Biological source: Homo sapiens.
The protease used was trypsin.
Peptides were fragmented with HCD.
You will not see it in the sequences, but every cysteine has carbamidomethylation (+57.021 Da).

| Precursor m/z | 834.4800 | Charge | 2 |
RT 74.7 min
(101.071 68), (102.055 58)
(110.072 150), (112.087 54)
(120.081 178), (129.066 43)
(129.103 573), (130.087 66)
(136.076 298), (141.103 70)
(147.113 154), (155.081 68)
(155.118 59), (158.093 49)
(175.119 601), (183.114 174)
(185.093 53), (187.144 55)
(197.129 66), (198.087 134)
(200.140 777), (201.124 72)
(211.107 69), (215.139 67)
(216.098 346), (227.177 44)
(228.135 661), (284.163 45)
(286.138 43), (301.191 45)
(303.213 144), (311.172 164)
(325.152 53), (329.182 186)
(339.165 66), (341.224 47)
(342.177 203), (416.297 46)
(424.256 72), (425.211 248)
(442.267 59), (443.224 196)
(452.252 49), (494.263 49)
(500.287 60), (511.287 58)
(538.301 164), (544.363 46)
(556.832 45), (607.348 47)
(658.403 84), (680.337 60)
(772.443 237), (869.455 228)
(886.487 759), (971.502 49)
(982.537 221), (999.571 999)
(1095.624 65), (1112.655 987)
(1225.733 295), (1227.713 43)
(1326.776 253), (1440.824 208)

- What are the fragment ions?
  999.571 [y8]; 1112.655 [y9]; 200.140 [a2]; 886.487 [y7]; 228.135 [b2]; 175.119 [y1]; 216.098 [int(NT)]; 1225.733 [y10]; 1326.776 [y11]; 425.211 [b4-H2O]; 772.443 [y6]; 869.455 [y7-NH3]; 982.537 [y8-NH3]; 1440.824 [y12]; 342.177 [b3]; 443.224 [b4]; 329.182 [int(LNT)]; 538.301 [b5-H2O]; 311.172 [int(LNT-H2O)]; 303.213 [y2]; 198.087 [int(NT-H2O)]; 658.403 [y5]; 211.107 [b2-NH3]; 101.071 [Q immonium]; 215.139 [int(TL)]; 197.129 [int(TL-H2O)]; 1095.624 [y9-NH3]; 500.287 [y8 2+]; 442.267 [int(LNTL)]; 187.144 [int(TL-CO)]; 112.087 [R-NH3 immonium]; 325.152 [b3-NH3]; 158.093 [y1-NH3]; 544.363 [y4]; 416.297 [y3]; 556.832 [y9 2+]; 227.177 [int(LL)]

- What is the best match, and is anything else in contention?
  NLNTLLLNNNQIKR
Assignment confidence: almost certain, 99%
Alternative assignments: n/a

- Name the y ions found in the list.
  y1, y2, y3, y4, y5, y6, y7, y8, y9, y10, y11 and y12.

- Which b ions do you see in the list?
  b2, b3 and b4.